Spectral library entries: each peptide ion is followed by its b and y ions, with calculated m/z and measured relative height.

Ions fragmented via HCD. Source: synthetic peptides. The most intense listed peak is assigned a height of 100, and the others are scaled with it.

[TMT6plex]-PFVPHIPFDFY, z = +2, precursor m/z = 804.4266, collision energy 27
{182.081, 1} y1
{329.150, 3} y2
{404.239, 16} b5++
{444.177, 2} y3
{460.781, 13} b6++
{474.291, 5} b2
{509.308, 2} b7++
{573.360, 50} b3
{582.842, 4} b8++
{591.245, 1} y4
{640.355, 17} b9++
{670.413, 3} b4
{688.298, 97} y5
{713.890, 5} b10++
{801.382, 9} y6
{807.471, 53} b5
{920.556, 100} b6
{1035.493, 5} y8

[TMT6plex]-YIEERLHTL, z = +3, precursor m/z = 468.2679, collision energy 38
{132.102, 13} y1
{233.150, 18} y2
{370.208, 2} y3
{384.722, 1} y6++
{393.234, 35} b1
{460.756, 100} b5++
{506.318, 21} b2
{517.298, 22} b6++
{585.827, 34} b7++
{635.360, 24} b3
{636.351, 8} b8++
{764.403, 7} b4
{768.436, 1} y6
{897.479, 2} y7
{920.504, 1} b5
{1033.588, 2} b6

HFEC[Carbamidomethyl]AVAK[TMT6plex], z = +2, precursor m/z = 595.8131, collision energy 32
{285.135, 100} b2
{376.276, 34} y1
{414.177, 25} b3
{447.313, 60} y2
{546.381, 36} y3
{617.418, 39} y4
{645.245, 18} b5
{744.313, 11} b6
{777.449, 37} y5
{906.492, 99} y6
{1053.560, 39} y7

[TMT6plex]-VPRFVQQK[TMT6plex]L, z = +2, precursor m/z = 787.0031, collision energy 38
{329.239, 100} b1
{489.360, 22} y2
{582.393, 14} b3
{617.418, 14} y3
{622.887, 52} y8++
{721.456, 32} b8++
{745.477, 16} y4
{844.545, 12} y5
{956.588, 13} b6
{991.614, 25} y6
{1084.646, 9} b7
{1244.768, 48} y8

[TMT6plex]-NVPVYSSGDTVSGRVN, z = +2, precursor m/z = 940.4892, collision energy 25
{344.213, 20} b1
{443.282, 100} b2
{532.284, 3} y5
{639.403, 11} b4
{719.352, 2} y14++
{732.400, 42} y7
{768.886, 2} y15++
{802.466, 9} b5
{824.928, 12} b14++
{874.462, 25} b15++
{889.498, 4} b6
{904.448, 2} y9
{976.530, 3} b7
{991.480, 3} y10
{1078.512, 5} y11
{1148.578, 24} b9
{1241.576, 4} y12
{1249.626, 2} b10
{1437.697, 27} y14
{1536.765, 3} y15